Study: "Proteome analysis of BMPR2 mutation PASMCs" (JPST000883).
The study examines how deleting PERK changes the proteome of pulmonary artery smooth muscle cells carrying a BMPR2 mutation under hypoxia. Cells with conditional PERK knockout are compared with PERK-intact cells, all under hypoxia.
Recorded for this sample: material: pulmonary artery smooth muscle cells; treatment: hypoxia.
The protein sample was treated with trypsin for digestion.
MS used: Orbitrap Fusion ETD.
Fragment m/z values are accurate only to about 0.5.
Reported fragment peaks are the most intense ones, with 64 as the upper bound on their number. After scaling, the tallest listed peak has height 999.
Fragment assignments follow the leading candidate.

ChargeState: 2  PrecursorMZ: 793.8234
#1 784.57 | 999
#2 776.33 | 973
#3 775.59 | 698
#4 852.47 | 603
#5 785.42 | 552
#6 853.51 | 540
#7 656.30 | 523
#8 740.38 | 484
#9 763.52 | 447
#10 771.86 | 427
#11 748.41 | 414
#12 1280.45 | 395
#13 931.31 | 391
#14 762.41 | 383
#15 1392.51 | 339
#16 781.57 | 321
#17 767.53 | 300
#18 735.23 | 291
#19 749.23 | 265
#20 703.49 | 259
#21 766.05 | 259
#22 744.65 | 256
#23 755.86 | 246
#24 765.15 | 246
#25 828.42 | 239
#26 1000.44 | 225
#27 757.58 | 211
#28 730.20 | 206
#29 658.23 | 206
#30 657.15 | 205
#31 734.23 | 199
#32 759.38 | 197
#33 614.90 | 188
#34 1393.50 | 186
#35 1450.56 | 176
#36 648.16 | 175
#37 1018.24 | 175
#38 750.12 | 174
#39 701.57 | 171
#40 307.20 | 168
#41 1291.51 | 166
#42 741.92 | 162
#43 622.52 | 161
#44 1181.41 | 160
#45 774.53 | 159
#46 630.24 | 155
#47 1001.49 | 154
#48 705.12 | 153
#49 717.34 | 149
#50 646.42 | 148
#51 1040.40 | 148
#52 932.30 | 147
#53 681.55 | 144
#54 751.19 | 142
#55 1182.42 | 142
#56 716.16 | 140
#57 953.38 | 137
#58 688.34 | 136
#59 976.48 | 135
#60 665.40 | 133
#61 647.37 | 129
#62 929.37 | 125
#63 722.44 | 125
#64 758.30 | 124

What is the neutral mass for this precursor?
Neutral mass = 2 × (m/z − 1.00728) = 1585.632 Da.

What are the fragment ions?
y2 +C[Carbamidomethyl]K 307.20, y5 +SYV 656.30, y7 +GD 828.42, y8 +T 929.37, y9 +A 1000.44, y11 +C[Carbamidomethyl]M 1291.51, y11++ 646.42, y12 +T 1392.51, b6 658.23, b7 +T 759.38, b9 +GD 931.31, b10 +S 1018.24, b11 +Y 1181.41, b12 +V 1280.45, a6 630.24, p-H2O++ 784.57, y5 M+1 657.15, b9 M+1 932.30, y9 M+1 1001.49, b11 M+1 1182.42, y12 M+1 1393.50

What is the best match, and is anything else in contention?
HGTC[Carbamidomethyl]MATGDSYVC[Carbamidomethyl]K, very high

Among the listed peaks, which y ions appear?
y2, y5, y7, y8, y9, y11 and y12.

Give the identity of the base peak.
At m/z 784.57 the ion is p-H2O++, which denotes the whole peptide after loss of water.

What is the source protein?
Slit homolog 3 protein (Slit3, Q9WVB4), residues 1379 to 1392.

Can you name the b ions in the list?
b6, b7, b9, b10, b11 and b12.